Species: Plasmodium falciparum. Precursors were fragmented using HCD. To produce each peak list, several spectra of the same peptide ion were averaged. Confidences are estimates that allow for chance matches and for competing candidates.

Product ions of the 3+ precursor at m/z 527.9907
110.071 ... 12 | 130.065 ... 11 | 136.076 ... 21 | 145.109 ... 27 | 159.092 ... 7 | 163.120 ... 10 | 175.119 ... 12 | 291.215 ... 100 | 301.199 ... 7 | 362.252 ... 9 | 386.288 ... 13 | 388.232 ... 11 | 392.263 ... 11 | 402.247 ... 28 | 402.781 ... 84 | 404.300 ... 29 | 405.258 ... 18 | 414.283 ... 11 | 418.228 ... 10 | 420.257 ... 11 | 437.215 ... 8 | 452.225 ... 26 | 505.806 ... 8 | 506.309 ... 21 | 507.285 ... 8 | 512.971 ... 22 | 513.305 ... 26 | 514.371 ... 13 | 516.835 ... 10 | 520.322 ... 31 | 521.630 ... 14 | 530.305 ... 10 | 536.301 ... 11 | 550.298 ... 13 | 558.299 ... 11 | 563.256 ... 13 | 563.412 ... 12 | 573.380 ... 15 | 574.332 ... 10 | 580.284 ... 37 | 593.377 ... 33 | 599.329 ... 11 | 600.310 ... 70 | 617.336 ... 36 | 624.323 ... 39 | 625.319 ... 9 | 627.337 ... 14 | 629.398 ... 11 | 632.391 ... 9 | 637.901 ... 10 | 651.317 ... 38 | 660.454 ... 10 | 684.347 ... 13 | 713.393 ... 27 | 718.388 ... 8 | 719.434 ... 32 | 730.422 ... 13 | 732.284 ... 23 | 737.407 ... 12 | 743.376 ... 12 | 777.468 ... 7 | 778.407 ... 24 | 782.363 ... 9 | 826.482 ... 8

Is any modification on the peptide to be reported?
Affirmative: an iTRAQ 4-plex tag on the N-terminus, an iTRAQ 4-plex tag on K8 and an iTRAQ 4-plex tag on K9.

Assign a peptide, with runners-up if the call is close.
[iTRAQ4plex]-YEIIDIQK[iTRAQ4plex]K[iTRAQ4plex] (confidence 0.99)

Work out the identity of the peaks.
imm Y = 136.076, whole tag = 145.109, y1 = 291.215, y4++ = 402.781, b2 = 437.215, y6++ = 516.835, b3 = 550.298, y2 = 563.412, y7++ = 573.380, y8++ = 637.901, b5 = 778.407

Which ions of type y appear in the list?
y1, y2, y4, y6, y7 and y8.

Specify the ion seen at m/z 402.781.
m/z 402.781 is y4++: the last 4 residues (IQKK), charge 2+.

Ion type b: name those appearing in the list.
b2, b3 and b5.